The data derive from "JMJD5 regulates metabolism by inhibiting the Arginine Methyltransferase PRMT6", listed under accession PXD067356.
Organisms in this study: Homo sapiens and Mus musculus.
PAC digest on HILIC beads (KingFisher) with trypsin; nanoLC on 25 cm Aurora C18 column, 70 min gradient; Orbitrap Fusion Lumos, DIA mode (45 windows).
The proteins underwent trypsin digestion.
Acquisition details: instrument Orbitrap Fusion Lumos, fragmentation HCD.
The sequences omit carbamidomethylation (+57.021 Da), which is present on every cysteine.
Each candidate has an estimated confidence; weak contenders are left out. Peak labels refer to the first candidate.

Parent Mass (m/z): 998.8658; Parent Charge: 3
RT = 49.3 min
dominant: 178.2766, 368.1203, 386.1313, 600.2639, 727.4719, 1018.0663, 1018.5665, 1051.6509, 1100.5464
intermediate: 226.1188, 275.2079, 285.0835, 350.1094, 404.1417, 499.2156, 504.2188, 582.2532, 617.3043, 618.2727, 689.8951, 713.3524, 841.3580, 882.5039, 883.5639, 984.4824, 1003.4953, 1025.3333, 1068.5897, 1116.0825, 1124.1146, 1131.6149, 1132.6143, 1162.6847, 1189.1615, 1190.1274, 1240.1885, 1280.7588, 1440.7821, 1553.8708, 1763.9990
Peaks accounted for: 275.2079 (y2 +KK) | 727.4719 (y6) | 883.5639 (y8 +GV) | 1051.6509 (y10 +PA) | 1280.7588 (y12 +TQ) | 1440.7821 (y13 +C) | 1553.8708 (y14 +L) | 1763.9990 (y16 +PI) | 882.5039 (y16²⁺) | 1018.0663 (y19²⁺ +PSS) | 1068.5897 (y20²⁺ +T) | 1132.6143 (y21²⁺ +Q) | 1189.1615 (y22²⁺ +L) | 404.1417 (b4) | 618.2727 (b6 +LT) | 1162.6847 (y11-NH3) | 1124.1146 (y21-NH3²⁺) | 285.0835 (b3-H2O) | 386.1313 (b4-H2O) | 499.2156 (b5-H2O) | 600.2639 (b6-H2O) | 713.3524 (b7-H2O) | 226.1188 (int. QP) | 1018.5665 (y19²⁺ M+1)
Proposed peptide: (carb)-DGSTLTLQTPSSPILCTQPAGVPEILKK [0.35]
Measured neutral mass: 2993.576 Da